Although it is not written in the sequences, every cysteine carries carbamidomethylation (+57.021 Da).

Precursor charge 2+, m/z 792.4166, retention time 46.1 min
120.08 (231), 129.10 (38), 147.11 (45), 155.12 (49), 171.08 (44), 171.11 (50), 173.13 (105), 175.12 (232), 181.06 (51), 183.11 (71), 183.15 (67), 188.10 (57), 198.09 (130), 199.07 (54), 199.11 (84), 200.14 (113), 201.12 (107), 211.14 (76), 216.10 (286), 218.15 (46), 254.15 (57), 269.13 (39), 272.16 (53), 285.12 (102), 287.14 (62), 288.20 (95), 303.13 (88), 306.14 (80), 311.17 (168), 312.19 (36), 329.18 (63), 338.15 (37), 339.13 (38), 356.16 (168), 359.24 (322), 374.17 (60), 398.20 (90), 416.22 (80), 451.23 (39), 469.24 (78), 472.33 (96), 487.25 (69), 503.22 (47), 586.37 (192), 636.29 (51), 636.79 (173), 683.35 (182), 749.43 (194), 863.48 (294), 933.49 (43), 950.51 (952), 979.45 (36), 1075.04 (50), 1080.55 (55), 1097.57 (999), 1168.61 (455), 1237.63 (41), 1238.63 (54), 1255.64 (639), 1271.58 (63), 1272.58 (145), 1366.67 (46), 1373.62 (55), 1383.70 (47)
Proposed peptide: LSQSAFSNYNIALR
Confidence in the match: 99%
Elemental formula: C70H110N20O22
Calculated monoisotopic mass: 1582.8104 Da
Mass error: +5.2 ppm
Bonds covered: 12 of 13
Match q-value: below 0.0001
Organism: Photorhabdus laumondii
Neutral mass: 1582.819 Da
Fragment annotation:
  120.08 F immonium
  173.13 a(2)
  175.12 y(1)
  183.11 b(2)-H2O
  188.10 int(SQ-CO)
  198.09 int(SQ-H2O)
  201.12 b(2)
  216.10 int(SQ)
  269.13 int(QSA-H2O)
  285.12 int(SQS-H2O)
  287.14 int(QSA)
  288.20 y(2)
  303.13 int(SQS)
  306.14 int(SAF)
  311.17 b(3)-H2O
  329.18 b(3)
  359.24 y(3)
  374.17 int(SQSA)
  398.20 b(4)-H2O
  416.22 b(4)
  469.24 b(5)-H2O
  472.33 y(4)
  487.25 b(5)
  586.37 y(5)
  683.35 y(12)-H2O²⁺
  749.43 y(6)
  863.48 y(7)
  933.49 y(8)-NH3
  950.51 y(8)
  1080.55 y(9)-NH3
  1097.57 y(9)
  1168.61 y(10)
  1237.63 y(11)-H2O
  1238.63 y(11)-NH3
  1255.64 y(11)
  1366.67 y(12)-NH3
  1383.70 y(12)

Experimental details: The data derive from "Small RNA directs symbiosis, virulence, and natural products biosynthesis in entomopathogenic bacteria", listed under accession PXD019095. Sample origin: Photorhabdus laumondii. The study examines how the Hfq-dependent small RNA ArcZ controls specialized metabolite production in entomopathogenic bacteria by base-pairing with the mRNA of the repressor HexA. Label-free proteomics of bacterial cell pellets was used alongside transcriptomics to describe the regulon. The enzyme used for digestion was trypsin. Spectra were acquired on Q Exactive.